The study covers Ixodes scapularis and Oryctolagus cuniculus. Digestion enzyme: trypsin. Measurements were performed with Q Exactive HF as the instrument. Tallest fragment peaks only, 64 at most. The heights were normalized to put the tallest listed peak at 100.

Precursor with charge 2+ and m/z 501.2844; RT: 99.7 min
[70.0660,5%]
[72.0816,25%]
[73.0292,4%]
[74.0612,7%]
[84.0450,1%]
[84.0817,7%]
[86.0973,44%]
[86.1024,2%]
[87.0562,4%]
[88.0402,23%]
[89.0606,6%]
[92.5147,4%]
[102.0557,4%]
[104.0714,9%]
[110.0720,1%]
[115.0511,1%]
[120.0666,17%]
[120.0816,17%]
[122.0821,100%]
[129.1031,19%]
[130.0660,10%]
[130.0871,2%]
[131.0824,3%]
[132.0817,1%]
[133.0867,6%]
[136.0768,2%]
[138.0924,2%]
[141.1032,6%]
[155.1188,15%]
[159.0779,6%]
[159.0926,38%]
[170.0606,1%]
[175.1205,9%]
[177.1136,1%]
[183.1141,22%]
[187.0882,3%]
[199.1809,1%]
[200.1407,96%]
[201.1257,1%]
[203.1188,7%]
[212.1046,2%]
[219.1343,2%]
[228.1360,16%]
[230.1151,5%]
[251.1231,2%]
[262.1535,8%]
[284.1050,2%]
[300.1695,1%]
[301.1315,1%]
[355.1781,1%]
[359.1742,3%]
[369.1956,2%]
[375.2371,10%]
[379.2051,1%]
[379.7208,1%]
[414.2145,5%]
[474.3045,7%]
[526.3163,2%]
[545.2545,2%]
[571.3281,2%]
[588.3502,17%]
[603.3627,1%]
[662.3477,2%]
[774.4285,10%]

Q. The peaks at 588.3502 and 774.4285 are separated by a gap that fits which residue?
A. Observed difference: 186.0783. Matching residue: tryptophan (W). Residue mass: 186.0793.

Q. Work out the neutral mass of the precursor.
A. Applying (m/z − 1.00728) × 2 yields 1000.554 Da.

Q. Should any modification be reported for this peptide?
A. None.

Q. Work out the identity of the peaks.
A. [(175.1205, "y1"), (262.1535, "y2"), (375.2371, "y3"), (474.3045, "y4"), (588.3502, "y5"), (774.4285, "y6"), (228.1360, "b2"), (414.2145, "b3"), (571.3281, "y5-NH3"), (379.2051, "y6-NH3(2+)"), (87.0562, "a1"), (200.1407, "a2"), (183.1141, "internal-LS-H2O"), (201.1257, "internal-LS"), (301.1315, "internal-WN"), (72.0816, "Imm-V"), (86.0973, "Imm-L/I"), (159.0926, "Imm-W")]

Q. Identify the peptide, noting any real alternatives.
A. NLWNVLSR, 0.99

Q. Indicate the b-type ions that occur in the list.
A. b2 and b3.

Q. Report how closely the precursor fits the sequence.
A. Expected m/z 501.2800; deviation +8.8 ppm.

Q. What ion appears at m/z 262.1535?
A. mz=262.1535; ion=y2; description=the last 2 residues (SR), charge 1+

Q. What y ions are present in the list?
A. y1, y2, y3, y4, y5 and y6.